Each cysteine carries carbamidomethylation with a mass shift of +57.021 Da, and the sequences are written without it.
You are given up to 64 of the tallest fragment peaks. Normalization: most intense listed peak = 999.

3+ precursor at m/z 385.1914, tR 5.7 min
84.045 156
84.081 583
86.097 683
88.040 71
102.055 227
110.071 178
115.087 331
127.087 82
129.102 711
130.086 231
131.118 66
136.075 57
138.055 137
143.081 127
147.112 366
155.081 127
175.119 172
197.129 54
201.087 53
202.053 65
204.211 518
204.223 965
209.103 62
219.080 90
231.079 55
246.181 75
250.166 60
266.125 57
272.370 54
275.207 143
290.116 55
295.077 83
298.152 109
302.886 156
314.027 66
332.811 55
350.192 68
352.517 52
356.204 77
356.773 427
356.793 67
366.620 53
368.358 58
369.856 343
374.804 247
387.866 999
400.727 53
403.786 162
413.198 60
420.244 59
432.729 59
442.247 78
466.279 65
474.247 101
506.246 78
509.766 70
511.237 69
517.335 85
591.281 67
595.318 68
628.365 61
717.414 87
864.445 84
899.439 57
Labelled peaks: 147.112 is y1 +K | 275.207 is y2 +K | 517.335 is y4 +EL | 717.414 is y6 +AE | 864.445 is y7 +M(ox) | 432.729 is y7²⁺ | 506.246 is y8²⁺ +M(ox) | 143.081 is b2 +AA | 290.116 is b3 +M(ox) | 129.102 is y1-H2O | 130.086 is y1-NH3 | 250.166 is y4-H2O²⁺ | 628.365 is y5-H2O | 400.727 is y7-CH4SO²⁺ | 474.247 is y8-CH4SO²⁺ | 115.087 is a2 | 84.045 is E-H2O immonium | 84.081 is K-NH3 immonium | 86.097 is L/I immonium | 102.055 is E immonium
Proposed peptide: AAM(ox)M(ox)AEELKK
Confidence in the match: near certain
Alternatives: nothing close
Elemental formula: C47H84N12O17S2; Theoretical neutral mass: 1152.5519 Da; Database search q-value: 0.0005; Order taken from the database: A5-E6, E7-L8

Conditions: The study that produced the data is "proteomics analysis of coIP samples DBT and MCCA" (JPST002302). This one is from Mus musculus. The protease used was trypsin. Instrument and fragmentation method: Q Exactive, HCD.